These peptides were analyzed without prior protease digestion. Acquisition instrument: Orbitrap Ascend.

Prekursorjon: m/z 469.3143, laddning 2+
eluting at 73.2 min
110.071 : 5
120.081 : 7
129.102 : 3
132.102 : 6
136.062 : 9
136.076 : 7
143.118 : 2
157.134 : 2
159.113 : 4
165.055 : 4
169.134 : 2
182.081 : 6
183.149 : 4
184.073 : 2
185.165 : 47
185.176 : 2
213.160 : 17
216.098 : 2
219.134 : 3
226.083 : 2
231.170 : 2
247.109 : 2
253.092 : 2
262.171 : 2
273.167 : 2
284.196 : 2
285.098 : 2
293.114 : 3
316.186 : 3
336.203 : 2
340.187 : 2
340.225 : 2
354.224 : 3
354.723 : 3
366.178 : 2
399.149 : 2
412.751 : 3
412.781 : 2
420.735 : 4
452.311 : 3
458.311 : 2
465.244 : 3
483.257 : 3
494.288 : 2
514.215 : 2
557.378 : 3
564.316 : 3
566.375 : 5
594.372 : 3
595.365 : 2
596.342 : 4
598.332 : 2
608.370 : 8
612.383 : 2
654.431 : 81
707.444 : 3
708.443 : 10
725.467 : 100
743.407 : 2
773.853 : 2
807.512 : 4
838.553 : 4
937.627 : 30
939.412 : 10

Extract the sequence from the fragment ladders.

The precursor's neutral mass is 936.614 Da, given m/z 469.3143 and charge 2+.

The y series is read from the C-terminus and starts from water plus a proton (19.018):
y1 132.102: +113.084 = L/I
y2 231.170: +99.068 = V
y4 458.311: +227.141 = a gap (could be A + R, or L/I + N, or Q + V, in either order)
y5 557.378: +99.067 = V
y6 654.431: +97.053 = P
y7 725.467: +71.036 = A
y8 838.553: +113.086 = L/I
From the last y ion up to MH+: 99.07 = V

b series (read from the N-terminus; start 1.007, a proton):
b2 213.160: +212.153 = a gap (could be L/I + V, in either order)
b3 284.196: +71.036 = A

Combined: VLAPV<gap 227.141>VL. These steps give only the mass of each gap. L stands for leucine or isoleucine, which have the same mass.

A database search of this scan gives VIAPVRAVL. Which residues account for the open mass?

227.141 Da is RA, whose residues add up to 227.138.
Whole peptide: calculated 936.612 Da, measured 936.614.

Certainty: 99%
Fragment annotation:
m/z 725.47: y7
m/z 654.43: y6
m/z 185.17: a2
m/z 213.16: b2
m/z 708.44: y7-NH3
m/z 132.10: y1
m/z 838.55: y8
m/z 354.72: y7-NH3 2+
m/z 557.38: y5
m/z 458.31: y4
m/z 284.20: b3
m/z 231.17: y2